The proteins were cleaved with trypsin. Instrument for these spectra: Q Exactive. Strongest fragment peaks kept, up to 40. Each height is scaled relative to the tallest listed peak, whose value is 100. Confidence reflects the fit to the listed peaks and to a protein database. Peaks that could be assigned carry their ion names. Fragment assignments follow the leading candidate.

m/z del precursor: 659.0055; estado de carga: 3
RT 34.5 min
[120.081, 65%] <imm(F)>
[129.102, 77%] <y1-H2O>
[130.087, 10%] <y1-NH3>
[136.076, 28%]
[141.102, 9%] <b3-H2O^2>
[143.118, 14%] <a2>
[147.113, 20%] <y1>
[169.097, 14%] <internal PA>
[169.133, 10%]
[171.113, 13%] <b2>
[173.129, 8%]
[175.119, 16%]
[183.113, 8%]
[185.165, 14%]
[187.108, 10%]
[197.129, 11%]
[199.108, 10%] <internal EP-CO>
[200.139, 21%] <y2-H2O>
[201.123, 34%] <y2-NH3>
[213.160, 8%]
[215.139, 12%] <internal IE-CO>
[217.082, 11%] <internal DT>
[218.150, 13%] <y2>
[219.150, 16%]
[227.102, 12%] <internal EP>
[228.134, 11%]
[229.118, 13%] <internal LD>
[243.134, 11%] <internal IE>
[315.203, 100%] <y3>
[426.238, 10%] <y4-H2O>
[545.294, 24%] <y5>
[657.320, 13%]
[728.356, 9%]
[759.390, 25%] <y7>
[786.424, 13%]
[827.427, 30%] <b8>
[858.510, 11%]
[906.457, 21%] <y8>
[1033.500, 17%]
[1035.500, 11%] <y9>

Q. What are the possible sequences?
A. VAKENGLDIEFVDTEPAK
Match probability: 99%

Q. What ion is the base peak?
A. At m/z 315.203: y3, corresponding to the last 3 residues (PAK), charge 1+.

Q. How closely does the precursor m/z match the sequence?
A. Since the calculated m/z is 659.0055, the error works out to 0.0 ppm.

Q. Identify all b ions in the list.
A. b2 and b8.

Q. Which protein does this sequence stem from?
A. EF1G-domain-containing protein (CC77DRAFT_1063175, A0A177DGY9, Alternaria alternata), residues 21 to 38; number of other genes with the same peptide: 1.